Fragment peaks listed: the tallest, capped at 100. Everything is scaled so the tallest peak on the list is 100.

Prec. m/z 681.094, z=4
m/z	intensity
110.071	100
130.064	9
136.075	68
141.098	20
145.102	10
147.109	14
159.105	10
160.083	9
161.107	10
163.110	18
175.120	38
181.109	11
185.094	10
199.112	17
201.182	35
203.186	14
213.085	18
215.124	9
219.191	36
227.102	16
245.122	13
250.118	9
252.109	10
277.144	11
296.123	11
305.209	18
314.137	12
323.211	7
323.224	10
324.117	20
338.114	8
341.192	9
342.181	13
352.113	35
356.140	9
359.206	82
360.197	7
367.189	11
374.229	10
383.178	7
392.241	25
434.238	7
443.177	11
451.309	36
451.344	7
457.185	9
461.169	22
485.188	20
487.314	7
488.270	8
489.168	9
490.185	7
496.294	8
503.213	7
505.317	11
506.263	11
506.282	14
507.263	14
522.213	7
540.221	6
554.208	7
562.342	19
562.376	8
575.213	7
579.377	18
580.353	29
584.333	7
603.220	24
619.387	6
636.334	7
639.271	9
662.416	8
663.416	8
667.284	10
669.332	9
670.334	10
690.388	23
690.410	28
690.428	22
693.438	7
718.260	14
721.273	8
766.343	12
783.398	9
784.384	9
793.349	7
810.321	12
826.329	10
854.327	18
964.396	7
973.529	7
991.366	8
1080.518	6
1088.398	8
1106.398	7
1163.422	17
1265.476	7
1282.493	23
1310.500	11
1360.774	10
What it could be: {"[iTRAQ8plex]-SLGQPEEENPDTEPNSLEK[iTRAQ8plex]": 0.90}
Modified residues: an iTRAQ 8-plex tag on the N-terminus and an iTRAQ 8-plex tag on K19; Calculated mass: 2720.3602 Da; Bonds covered: 8 of 18; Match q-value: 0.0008; From protein: DUF4005 domain-containing protein (Ahy_A05g025739, A0A445D9B7); Location: 402-420; Measured neutral mass: 2720.347 Da
Ion assignments:
305.209 → whole tag
392.241 → b1
451.309 → y1
487.314 → b2-H2O
496.294 → y6^2
505.317 → b2
562.342 → b3
580.353 → y2
690.410 → b4
693.438 → y3
1080.518 → y16^2

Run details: Organism: Arachis hypogaea. The proteins were cleaved with trypsin. Mass spectrometer used: TripleTOF 5600.